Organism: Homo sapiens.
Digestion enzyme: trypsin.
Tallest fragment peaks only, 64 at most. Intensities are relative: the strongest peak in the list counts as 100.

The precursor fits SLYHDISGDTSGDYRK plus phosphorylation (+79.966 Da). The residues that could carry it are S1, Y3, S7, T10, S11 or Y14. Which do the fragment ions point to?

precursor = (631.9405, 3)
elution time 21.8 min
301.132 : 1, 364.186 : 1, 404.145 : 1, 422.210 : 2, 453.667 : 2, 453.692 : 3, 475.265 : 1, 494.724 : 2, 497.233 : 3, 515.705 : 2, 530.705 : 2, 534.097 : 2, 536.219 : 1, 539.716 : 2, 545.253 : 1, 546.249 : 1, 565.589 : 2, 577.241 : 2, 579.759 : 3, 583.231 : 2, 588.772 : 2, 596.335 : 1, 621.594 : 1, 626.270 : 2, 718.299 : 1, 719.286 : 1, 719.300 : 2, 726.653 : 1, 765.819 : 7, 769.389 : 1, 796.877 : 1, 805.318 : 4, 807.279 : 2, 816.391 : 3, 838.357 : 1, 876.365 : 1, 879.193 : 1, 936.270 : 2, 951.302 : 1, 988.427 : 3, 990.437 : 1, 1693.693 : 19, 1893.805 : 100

What is seen for y3 at 546.249, b11++ at 588.772 and y5 at 718.299 fits Y14 and does not fit S11. The ions b11++ at 588.772, y5 at 718.299 and y6 at 805.318 fit Y14 and not T10. Fits Y14, not S7: y7++ at 453.692, y6 at 805.318 and b9 at 988.427. So it is Y14: SLYHDISGDTSGDY[+79.9663]RK.

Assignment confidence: secure, 99%
Peak labels: 364.19 (b3) | 453.69 (y7++) | 494.72 (b9++) | 530.71 (y9-H2O++) | 539.72 (y9++) | 545.25 (b10++) | 546.25 (y3) | 579.76 (b11-H2O++) | 583.23 (y10++) | 588.77 (b11++) | 626.27 (parent-NH3+++) | 718.30 (y5) | 765.82 (y13++) | 805.32 (y6) | 816.39 (b7) | 838.36 (y14-H2O++) | 988.43 (b9) | 1693.69 (y14) | 1893.81 (parent)